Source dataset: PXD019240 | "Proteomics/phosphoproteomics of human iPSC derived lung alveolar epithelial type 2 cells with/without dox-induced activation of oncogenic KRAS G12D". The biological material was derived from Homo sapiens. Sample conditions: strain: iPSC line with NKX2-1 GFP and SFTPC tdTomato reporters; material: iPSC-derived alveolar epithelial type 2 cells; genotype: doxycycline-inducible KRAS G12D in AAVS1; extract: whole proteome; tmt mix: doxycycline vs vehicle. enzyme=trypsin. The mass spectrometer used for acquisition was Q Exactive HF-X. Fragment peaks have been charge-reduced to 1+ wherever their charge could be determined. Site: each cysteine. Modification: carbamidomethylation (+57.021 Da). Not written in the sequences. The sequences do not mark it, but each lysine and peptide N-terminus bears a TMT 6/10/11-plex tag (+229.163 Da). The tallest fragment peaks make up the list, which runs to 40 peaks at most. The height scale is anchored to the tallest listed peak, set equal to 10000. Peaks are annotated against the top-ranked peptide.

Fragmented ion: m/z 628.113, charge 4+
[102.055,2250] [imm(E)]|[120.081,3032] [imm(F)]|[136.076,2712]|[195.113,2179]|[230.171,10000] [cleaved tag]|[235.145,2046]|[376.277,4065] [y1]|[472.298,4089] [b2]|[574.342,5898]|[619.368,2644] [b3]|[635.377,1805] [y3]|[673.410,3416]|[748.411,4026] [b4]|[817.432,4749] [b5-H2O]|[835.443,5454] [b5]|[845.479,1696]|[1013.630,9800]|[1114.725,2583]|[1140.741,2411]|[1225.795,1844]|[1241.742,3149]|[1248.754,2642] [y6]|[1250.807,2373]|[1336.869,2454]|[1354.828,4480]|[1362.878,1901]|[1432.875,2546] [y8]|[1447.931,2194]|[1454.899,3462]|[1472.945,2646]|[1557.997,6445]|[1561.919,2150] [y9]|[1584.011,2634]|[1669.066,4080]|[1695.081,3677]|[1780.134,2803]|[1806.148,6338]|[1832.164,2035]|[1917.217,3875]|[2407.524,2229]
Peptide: LEFESLEALKQQQMK [99%]
Formula: C104[13C]12H192N23[15N]3O32S
Share of listed intensity explained: 35%
Cleavages seen: 9 of 14
Protein: Anoctamin-10 (ANO10, Q9NW15)
Residues: 627-641
Protein's organism: Homo sapiens
Neutral mass: 2508.423 Da
Residues whose order the peaks leave open: L1-E2, A8-L9, K10-Q12, Q13-M14